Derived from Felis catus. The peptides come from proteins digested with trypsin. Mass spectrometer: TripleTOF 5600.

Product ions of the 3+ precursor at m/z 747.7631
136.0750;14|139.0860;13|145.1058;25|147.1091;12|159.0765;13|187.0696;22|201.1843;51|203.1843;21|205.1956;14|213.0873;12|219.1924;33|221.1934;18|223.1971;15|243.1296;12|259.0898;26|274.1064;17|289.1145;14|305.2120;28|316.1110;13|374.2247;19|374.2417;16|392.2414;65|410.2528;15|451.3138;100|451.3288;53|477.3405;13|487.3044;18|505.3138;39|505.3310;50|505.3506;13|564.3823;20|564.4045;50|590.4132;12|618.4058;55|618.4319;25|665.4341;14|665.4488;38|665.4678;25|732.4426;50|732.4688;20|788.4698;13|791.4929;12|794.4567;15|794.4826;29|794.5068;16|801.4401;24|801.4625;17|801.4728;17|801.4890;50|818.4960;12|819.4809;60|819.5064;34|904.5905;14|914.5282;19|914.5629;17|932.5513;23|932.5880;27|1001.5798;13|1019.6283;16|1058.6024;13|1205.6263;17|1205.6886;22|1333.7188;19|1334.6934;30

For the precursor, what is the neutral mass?
2240.267 Da, i.e. (m/z − 1.00728) × 3.

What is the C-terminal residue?
Lysine (K)

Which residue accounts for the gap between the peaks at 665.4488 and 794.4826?
The step is 129.0338; glutamate (E) has residue mass 129.0426 and matches it.

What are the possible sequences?
[iTRAQ8plex]-SILNSLSGEELETLK[iTRAQ8plex] (secure)

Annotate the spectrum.
451.3138 is y1; 392.2414 is b1; 819.4809 is b5; 618.4058 is b3; 564.4045 is y2; 505.3310 is b2; 665.4488 is y3; 1334.6934 is b10; 794.4826 is y4; 305.2120 is cleaved tag; 932.5880 is b6; 1205.6886 is b9; 732.4688 is b4; 801.4728 is b5-18; 914.5629 is b6-18; 1058.6024 is b8-18; 316.1110 is int. GEE; 477.3405 is a2; 1001.5798 is b7-18; 590.4132 is a3; 791.4929 is a5

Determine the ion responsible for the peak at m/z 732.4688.
m/z 732.4688 is assigned as b4, that is, the first 4 residues (SILN), charge 1+.

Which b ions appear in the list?
b1, b2, b3, b4, b5, b6, b9 and b10.

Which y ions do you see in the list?
y1, y2, y3 and y4.

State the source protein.
Family with sequence similarity 114 member A2 (FAM114A2, A0ABI7X1I5), residues 341 to 355.